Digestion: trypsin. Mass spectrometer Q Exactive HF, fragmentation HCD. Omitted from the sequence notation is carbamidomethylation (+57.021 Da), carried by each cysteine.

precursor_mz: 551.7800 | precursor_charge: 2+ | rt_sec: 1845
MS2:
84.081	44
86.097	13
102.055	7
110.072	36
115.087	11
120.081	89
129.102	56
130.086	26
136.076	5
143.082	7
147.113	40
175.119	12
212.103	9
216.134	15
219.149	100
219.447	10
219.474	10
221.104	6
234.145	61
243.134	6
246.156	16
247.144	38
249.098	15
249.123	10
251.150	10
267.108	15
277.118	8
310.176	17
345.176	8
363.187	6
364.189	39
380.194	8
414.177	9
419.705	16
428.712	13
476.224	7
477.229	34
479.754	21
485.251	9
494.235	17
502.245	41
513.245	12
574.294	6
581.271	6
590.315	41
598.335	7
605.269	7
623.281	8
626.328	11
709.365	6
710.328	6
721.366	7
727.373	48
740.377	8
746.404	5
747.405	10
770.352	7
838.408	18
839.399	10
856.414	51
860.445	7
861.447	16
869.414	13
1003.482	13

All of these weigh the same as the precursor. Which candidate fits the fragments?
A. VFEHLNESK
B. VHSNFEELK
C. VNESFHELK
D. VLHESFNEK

A - VFEHLNESK. Matches among the b and y ions: 16 for A, 3 for B, 3 for C and 3 for D.

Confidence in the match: 99%
Annotated peaks: 84.081: Imm-K-17; 86.097: Imm-L/I; 102.055: Imm-E; 110.072: Imm-H; 120.081: Imm-F; 129.102: y1-18; 130.086: y1-17; 147.113: y1; 216.134: y2-18; 219.149: a2; 234.145: y2; 247.144: b2; 249.098: internal EH-18; 249.123: internal FE-28; 251.150: internal HL; 267.108: internal EH; 277.118: internal FE; 345.176: y3-18; 363.187: y3; 364.189: y6(2+); 380.194: internal EHL; 414.177: internal FEH; 419.705: y7-18(2+); 428.712: y7(2+); 477.229: y4; 485.251: a4; 494.235: internal EHLN; 502.245: y8(2+); 513.245: b4; 590.315: y5; 598.335: a5; 626.328: b5; 709.365: y6-18; 727.373: y6; 740.377: b6; 838.408: y7-18; 856.414: y7; 869.414: b7; 1003.482: y8